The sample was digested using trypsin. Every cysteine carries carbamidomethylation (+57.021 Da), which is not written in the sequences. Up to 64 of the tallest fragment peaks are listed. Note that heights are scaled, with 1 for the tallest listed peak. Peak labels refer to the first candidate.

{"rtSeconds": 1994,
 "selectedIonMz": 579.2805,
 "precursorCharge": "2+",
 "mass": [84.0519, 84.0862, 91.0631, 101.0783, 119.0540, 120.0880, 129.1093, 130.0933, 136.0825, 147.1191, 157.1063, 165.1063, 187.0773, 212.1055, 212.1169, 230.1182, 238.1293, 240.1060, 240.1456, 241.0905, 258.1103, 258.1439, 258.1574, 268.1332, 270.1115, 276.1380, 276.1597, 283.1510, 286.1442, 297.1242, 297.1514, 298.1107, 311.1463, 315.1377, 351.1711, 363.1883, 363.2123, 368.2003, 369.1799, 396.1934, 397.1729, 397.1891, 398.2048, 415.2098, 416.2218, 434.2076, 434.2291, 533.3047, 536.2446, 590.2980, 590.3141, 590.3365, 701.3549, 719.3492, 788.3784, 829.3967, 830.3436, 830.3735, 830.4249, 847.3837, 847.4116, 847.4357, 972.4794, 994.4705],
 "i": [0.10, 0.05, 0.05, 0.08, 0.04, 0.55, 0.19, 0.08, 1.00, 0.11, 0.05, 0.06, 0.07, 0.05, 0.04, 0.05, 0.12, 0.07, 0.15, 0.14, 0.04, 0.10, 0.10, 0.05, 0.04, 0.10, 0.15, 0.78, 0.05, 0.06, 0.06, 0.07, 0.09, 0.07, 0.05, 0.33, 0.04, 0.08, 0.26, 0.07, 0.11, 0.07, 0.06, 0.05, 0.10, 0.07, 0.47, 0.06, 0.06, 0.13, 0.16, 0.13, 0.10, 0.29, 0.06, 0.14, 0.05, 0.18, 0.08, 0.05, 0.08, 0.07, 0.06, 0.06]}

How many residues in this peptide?
Residues: 10.

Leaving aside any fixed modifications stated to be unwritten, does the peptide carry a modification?
None.

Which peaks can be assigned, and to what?
276.1597 is y2 +EK; 363.1883 is y3 +S; 434.2291 is y4 +A; 590.3141 is y6 +GV; 719.3492 is y7 +E; 847.4116 is y8 +Q; 994.4705 is y9 +F; 258.1439 is y2-H2O; 416.2218 is y4-H2O; 701.3549 is y7-H2O; 351.1711 is y7-H2O(2+); 829.3967 is y8-H2O; 830.3735 is y8-NH3; 415.2098 is y8-H2O(2+)

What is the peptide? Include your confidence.
1) YFQEGVASEK [very strong, 99%]

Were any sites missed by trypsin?
The peptide contains none.

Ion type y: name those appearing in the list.
y2, y3, y4, y6, y7, y8 and y9.